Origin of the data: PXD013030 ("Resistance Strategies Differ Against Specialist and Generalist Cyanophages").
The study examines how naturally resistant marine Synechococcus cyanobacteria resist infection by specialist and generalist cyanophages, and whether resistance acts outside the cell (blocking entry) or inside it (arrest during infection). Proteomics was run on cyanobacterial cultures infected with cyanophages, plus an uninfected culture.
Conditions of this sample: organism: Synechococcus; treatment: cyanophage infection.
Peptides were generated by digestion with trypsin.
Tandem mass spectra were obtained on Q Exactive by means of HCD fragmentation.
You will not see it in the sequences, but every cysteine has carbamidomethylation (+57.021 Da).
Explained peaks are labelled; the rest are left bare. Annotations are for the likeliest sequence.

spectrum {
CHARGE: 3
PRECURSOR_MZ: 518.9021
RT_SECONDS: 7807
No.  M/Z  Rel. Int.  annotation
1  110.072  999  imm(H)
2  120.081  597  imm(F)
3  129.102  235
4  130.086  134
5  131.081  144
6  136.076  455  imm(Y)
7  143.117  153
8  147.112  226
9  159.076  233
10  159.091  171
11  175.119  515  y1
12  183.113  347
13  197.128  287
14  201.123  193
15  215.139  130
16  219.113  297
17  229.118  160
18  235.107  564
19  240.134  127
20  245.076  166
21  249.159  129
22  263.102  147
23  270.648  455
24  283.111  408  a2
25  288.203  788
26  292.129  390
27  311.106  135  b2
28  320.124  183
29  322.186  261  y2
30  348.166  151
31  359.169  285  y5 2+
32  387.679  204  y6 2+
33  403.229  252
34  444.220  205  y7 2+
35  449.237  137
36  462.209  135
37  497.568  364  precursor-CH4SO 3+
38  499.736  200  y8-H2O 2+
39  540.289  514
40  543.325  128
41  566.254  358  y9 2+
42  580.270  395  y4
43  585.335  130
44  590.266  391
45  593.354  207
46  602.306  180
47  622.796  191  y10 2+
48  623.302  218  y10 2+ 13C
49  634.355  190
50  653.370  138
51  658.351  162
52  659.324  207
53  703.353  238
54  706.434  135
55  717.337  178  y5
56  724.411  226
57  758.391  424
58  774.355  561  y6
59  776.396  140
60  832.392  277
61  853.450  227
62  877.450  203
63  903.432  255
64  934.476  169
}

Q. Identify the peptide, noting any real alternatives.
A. M[+15.9949]YLDEIGHEEFR
Confidence: 99%

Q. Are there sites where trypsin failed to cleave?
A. Zero missed sites.